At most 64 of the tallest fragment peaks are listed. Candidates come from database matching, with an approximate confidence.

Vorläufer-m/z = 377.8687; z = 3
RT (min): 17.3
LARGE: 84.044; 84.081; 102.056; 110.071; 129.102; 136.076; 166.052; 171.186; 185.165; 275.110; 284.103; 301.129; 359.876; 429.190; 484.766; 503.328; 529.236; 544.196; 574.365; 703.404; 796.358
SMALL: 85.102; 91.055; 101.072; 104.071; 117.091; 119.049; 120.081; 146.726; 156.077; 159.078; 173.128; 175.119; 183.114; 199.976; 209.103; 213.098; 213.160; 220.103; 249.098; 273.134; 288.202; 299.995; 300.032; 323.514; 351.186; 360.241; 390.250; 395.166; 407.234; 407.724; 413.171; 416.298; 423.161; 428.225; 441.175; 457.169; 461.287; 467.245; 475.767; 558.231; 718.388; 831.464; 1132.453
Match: YHQEASKRI
Est. probability: 0.99
Other contenders: none found
Mods: none; Chemical formula: C49H78N16O15; Calculated monoisotopic mass: 1130.5833 Da; Intensity explained: 52%; Bonds covered: 7 of 8; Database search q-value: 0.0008; Protein's organism: Homo sapiens; Precursor neutral mass: 1130.584 Da; Residues the ladder does not order: R8-I9
Ion assignments: 288.202 -> y2+ +RI, 416.298 -> y3+ +K, 503.328 -> y4+ +S, 574.365 -> y5+ +A, 703.404 -> y6+ +E, 831.464 -> y7+ +Q, 484.766 -> y8++ +H, 323.514 -> y8+++, 301.129 -> b2+ +YH, 429.190 -> b3+ +Q, 558.231 -> b4+ +E, 407.234 -> y7-H2O++, 407.724 -> y7-NH3++, 475.767 -> y8-H2O++, 273.134 -> a2+, 159.078 -> internal-AS, 395.166 -> internal-HQE, 84.044 -> immonium E-H2O, 84.081 -> immonium K-NH3, 101.072 -> immonium Q, 102.056 -> immonium E, 110.071 -> immonium H, 136.076 -> immonium Y

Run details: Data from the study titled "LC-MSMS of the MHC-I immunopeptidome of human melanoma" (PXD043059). Origin (species): Homo sapiens. Sample details: extract: MHC class I immunoprecipitated peptides. Note that the peptides were measured with no protease digestion. Acquisition instrument: orbitrap.